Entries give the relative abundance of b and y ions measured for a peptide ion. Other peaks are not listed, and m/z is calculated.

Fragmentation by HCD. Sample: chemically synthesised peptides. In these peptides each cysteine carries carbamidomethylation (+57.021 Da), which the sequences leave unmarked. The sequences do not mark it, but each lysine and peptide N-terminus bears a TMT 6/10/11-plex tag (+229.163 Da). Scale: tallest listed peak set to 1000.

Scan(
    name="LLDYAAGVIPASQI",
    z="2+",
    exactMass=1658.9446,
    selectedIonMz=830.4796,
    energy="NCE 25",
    peak_list=[(260.16, 60, "y2"), (347.19, 70, "y3"), (456.34, 10, "b2"), (515.28, 1000, "y5"), (571.37, 30, "b3"), (628.37, 150, "y6"), (734.43, 20, "b4"), (805.47, 50, "b5"), (876.50, 60, "b6"), (933.52, 90, "b7"), (1032.59, 300, "b8"), (1145.68, 910, "b9"), (1313.77, 20, "b11"), (1400.80, 10, "b12")]
)

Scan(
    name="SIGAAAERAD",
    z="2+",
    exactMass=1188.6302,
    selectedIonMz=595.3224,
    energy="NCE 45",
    peak_list=[(134.04, 110, "y1"), (205.08, 130, "y2"), (317.20, 720, "b1"), (361.18, 420, "y3"), (430.29, 210, "b2"), (437.22, 20, "y9++"), (487.31, 390, "b3"), (490.23, 50, "y4"), (493.29, 280, "b8++"), (528.80, 40, "b9++"), (558.34, 880, "b4"), (561.26, 80, "y5"), (629.38, 1000, "b5"), (632.30, 80, "y6"), (700.42, 470, "b6"), (703.34, 70, "y7"), (760.36, 250, "y8"), (829.46, 220, "b7"), (873.44, 150, "y9")]
)

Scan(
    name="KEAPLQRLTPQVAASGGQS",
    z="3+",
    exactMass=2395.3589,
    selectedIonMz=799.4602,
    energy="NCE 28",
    peak_list=[(106.05, 30, "y1"), (234.11, 212, "y2"), (291.13, 76, "y3"), (348.15, 121, "y4"), (358.74, 106, "b2++"), (394.26, 167, "b3++"), (435.18, 258, "y5"), (442.78, 15, "b4++"), (499.33, 45, "b5++"), (506.22, 182, "y6"), (563.36, 30, "b6++"), (577.26, 151, "y7"), (587.43, 15, "b1"), (641.41, 61, "b7++"), (676.33, 45, "y8"), (697.95, 106, "b8++"), (716.47, 30, "b2"), (748.47, 803, "b9++"), (861.03, 364, "b11++"), (901.44, 151, "y10"), (910.56, 697, "b12++"), (946.08, 909, "b13++"), (981.60, 1000, "b14++"), (1025.11, 545, "b15++"), (1053.63, 364, "b16++"), (1082.14, 591, "b17++"), (1146.17, 30, "b18++")]
)

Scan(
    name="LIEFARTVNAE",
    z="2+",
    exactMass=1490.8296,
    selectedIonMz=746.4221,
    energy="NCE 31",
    peak_list=[(148.06, 70, "y1"), (219.10, 100, "y2"), (333.14, 120, "y3"), (343.25, 1000, "b1"), (456.34, 400, "b2"), (480.30, 260, "b6++"), (530.82, 110, "b7++"), (580.36, 140, "b8++"), (585.38, 440, "b3"), (637.38, 540, "b9++"), (672.90, 560, "b10++"), (689.36, 60, "y6"), (732.45, 190, "b4"), (760.39, 120, "y7"), (803.49, 130, "b5"), (907.46, 300, "y8"), (959.59, 30, "b6"), (1036.51, 340, "y9"), (1149.59, 460, "y10")]
)

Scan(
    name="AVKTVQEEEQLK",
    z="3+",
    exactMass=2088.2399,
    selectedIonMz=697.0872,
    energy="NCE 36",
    peak_list=[(301.21, 330, "b1"), (376.28, 1000, "y1"), (379.27, 250, "b3++"), (400.28, 140, "b2"), (429.79, 410, "b4++"), (479.33, 740, "b5++"), (489.36, 590, "y2"), (543.36, 780, "b6++"), (607.88, 660, "b7++"), (617.42, 440, "y3"), (672.40, 550, "b8++"), (736.92, 590, "b9++"), (746.46, 500, "y4"), (800.95, 720, "b10++"), (845.49, 230, "y10++"), (857.49, 270, "b11++"), (875.50, 430, "y5"), (895.03, 200, "y11++"), (1004.55, 340, "y6"), (1132.60, 360, "y7"), (1214.75, 120, "b7"), (1231.67, 90, "y8"), (1332.72, 80, "y9")]
)

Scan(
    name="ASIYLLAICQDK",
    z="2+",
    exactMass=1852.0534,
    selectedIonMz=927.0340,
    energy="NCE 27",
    peak_list=[(301.21, 260, "b1"), (376.28, 1000, "y1"), (388.24, 230, "b2"), (491.30, 120, "y2"), (501.32, 500, "b3"), (619.36, 170, "y3"), (664.39, 450, "b4"), (777.47, 600, "b5"), (779.39, 620, "y4"), (890.55, 800, "b6"), (892.48, 530, "y5"), (961.59, 590, "b7"), (963.51, 740, "y6"), (1074.68, 350, "b8"), (1076.60, 410, "y7"), (1189.68, 210, "y8"), (1234.71, 40, "b9"), (1352.74, 220, "y9"), (1465.83, 50, "y10"), (1477.79, 180, "b11"), (1552.86, 40, "y11")]
)